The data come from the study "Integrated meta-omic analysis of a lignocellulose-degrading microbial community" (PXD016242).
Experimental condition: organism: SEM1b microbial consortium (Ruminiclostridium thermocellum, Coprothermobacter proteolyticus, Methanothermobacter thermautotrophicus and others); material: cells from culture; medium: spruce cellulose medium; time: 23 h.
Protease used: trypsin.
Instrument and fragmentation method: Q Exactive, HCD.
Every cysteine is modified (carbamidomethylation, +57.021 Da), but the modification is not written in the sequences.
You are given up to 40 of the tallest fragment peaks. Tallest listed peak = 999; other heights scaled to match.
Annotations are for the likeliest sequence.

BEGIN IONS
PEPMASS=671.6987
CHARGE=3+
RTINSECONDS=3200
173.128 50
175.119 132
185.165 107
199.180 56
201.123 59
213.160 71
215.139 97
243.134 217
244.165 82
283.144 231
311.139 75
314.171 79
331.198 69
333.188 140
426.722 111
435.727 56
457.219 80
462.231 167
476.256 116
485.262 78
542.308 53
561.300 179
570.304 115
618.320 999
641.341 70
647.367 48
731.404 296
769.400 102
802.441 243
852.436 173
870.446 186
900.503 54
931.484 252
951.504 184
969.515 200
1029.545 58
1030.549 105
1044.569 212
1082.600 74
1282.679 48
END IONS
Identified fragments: 175.119 = y(1) +R, 333.188 = y(3) +SA, 462.231 = y(4) +E, 561.300 = y(5) +V, 618.320 = y(6) +G, 731.404 = y(7) +L, 802.441 = y(8) +A, 931.484 = y(9) +E, 1044.569 = y(10) +I, 457.219 = b(4), 570.304 = b(5) +I, 641.341 = b(6) +A, 769.400 = b(7) +Q, 870.446 = b(8) +T, 435.727 = b(8)^2+, 969.515 = b(9) +V, 485.262 = b(9)^2+, 1082.600 = b(10) +I, 1282.679 = b(12) +EA, 852.436 = b(8)-H2O, 426.722 = b(8)-H2O^2+, 951.504 = b(9)-H2O, 476.256 = b(9)-H2O^2+, 542.308 = a(5), 173.128 = internal TV-CO, 185.165 = internal VI-CO, 201.123 = internal TV, 213.160 = internal VI, 215.139 = internal IE-CO, 243.134 = internal IE, 314.171 = internal IEA
What it could be:
- GYVHIAQTVIEALGVESAR - 99%
PTMs: none
Chemical formula: C89H145N25O28
Calculated mass: 2012.0691 Da
Explained intensity: 86%
Bond coverage: 14 of 18
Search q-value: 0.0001
Protein: Phosphopentomutase (deoB, B5Y8P0)
Protein positions: 364-382
Observed mass: 2012.074 Da
Order not shown by the fragments: G1-H4, S17-A18